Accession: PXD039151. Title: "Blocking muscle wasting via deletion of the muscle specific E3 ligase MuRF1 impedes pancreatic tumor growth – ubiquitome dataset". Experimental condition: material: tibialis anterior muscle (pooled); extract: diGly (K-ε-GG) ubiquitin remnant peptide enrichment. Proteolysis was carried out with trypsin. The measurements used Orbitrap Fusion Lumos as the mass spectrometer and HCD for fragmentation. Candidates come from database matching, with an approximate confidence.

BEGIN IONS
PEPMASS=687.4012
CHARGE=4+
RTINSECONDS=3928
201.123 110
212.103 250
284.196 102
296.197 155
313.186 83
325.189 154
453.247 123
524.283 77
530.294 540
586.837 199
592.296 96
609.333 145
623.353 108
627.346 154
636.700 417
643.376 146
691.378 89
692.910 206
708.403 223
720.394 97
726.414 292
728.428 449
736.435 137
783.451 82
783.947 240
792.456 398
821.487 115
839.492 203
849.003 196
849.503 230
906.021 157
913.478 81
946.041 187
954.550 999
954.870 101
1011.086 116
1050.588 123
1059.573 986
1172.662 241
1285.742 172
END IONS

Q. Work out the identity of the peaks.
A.
* 592.296 = y5
* 720.394 = y6
* 1059.573 = y8
* 530.294 = y8^2+
* 1172.662 = y9
* 586.837 = y9^2+
* 1285.742 = y10
* 643.376 = y10^2+
* 692.910 = y11^2+
* 728.428 = y12^2+
* 792.456 = y13^2+
* 849.003 = y14^2+
* 906.021 = y15^2+
* 954.550 = y16^2+
* 636.700 = y16^3+
* 1011.086 = y17^2+
* 849.503 = y23^3+
* 201.123 = b2
* 627.346 = b7
* 726.414 = b8
* 839.492 = b9
* 1050.588 = b11
* 783.451 = y13-H2O^2+
* 783.947 = y13-NH3^2+
* 946.041 = y16-NH3^2+
* 296.197 = b3-H2O
* 609.333 = b7-H2O
* 708.403 = b8-H2O
* 821.487 = b9-H2O
* 212.103 = int. PN
* 284.196 = int. AVL
* 313.186 = int. IAQ
* 325.189 = int. LPN
* 453.247 = int. PNIQ
* 524.283 = int. PNIQA
* 623.353 = int. PNIQAV

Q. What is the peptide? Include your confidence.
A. VTIAQGGVLPNIQAVLLPK[GG]KTESQK
Reliability: 0.90
Also possible: VTIAQGGVLPNIQAVLLPKK[GG]TESQK (0.10)

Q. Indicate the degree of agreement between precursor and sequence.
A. The theoretical value, m/z 687.4011, yields a relative error of +0.2 ppm.

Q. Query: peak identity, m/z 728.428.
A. For m/z 728.428, the assignment is y12^2+: the last 12 residues (AVLLPKKTESQK), charge 2+.